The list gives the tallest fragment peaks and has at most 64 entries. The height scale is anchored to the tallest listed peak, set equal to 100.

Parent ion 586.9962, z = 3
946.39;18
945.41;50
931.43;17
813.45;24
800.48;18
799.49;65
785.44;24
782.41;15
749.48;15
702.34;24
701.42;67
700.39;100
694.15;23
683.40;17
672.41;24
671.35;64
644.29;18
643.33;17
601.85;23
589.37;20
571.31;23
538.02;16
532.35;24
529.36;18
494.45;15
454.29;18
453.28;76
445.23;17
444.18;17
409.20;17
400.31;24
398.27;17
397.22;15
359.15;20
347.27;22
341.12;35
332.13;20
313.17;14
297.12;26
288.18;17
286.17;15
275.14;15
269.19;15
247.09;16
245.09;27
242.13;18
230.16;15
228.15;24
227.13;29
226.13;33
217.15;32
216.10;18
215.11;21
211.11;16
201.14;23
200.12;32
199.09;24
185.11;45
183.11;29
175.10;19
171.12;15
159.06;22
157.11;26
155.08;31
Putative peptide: FPQALTSNTPLK(+8)PSNK(+8)
Confidence in the match: 99%
Precursor error: +1.2 ppm; Matched intensity: 27%; Backbone bonds with an ion: 10 of 15; From protein: Inner nuclear membrane protein Man1 (LEMD3, Q9Y2U8); Location: 875-890; Taxon: Homo sapiens; Residues the ladder does not order: F1-P2, T6-T9, P13-S14
Annotated peaks: 155.08 is y1 +K(+8), 269.19 is y2 +N, 453.28 is y4 +PS, 589.37 is y5 +K(+8), 799.49 is y7 +PL, 400.31 is y7^2, 601.85 is y11^2, 694.15 is y13^2 +AL, 245.09 is b2 +FP, 444.18 is b4 +QA, 529.36 is b10^2, 571.31 is y5-H2O, 782.41 is y7-NH3, 217.15 is a2, 454.29 is y4 M+1, 800.48 is y7 M+1

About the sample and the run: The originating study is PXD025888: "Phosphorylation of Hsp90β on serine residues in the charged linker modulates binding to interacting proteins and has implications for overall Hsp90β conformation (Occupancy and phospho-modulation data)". Sample organism: Homo sapiens. The mass spectrometer was Orbitrap Fusion. The fragment scans are low resolution (about ±0.5 m/z).